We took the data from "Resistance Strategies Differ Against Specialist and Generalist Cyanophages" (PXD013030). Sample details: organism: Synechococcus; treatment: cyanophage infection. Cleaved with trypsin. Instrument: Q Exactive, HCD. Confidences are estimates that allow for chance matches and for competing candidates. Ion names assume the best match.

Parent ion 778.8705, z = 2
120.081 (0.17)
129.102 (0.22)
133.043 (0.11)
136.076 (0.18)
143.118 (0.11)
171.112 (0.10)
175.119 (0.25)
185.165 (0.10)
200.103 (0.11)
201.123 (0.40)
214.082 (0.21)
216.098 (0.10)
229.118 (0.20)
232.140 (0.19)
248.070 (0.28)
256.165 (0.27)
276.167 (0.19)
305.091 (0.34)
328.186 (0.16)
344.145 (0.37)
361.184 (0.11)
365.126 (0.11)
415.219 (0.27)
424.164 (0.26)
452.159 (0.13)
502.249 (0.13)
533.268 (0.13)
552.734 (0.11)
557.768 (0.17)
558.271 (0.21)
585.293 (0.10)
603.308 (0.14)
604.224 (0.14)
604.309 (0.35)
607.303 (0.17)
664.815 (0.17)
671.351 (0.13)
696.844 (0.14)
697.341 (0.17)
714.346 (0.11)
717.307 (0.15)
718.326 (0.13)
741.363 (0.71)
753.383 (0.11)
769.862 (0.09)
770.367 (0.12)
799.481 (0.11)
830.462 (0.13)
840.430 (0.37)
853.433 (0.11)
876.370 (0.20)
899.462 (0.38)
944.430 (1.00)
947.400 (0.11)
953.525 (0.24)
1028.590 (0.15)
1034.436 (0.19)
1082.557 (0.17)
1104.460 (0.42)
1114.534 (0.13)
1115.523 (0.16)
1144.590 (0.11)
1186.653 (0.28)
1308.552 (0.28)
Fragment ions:
- y(1), 175.119
- a(2), 201.123
- b(2), 229.118
- y(2), 276.167
- b(3), 344.145
- y(4), 533.268
- b(5), 604.224
- y(5), 604.309
- y(10) 2+, 607.303
- y(11) 2+, 664.815
- b(6), 717.307
- y(6), 741.363
- precursor-H2O 2+, 769.862
- precursor-H2O 2+ M+1, 770.367
- y(7), 840.430
- y(9), 1082.557
Proposed sequence: DLDMELVHAQETR (0.99)
Chemical formula: C64H105N19O24S | Explained intensity: 30% | Bond coverage: 10 of 12 | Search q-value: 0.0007 | Neutral mass: 1555.726 Da | Stretches of unproven order: D1-L2, Q10-E11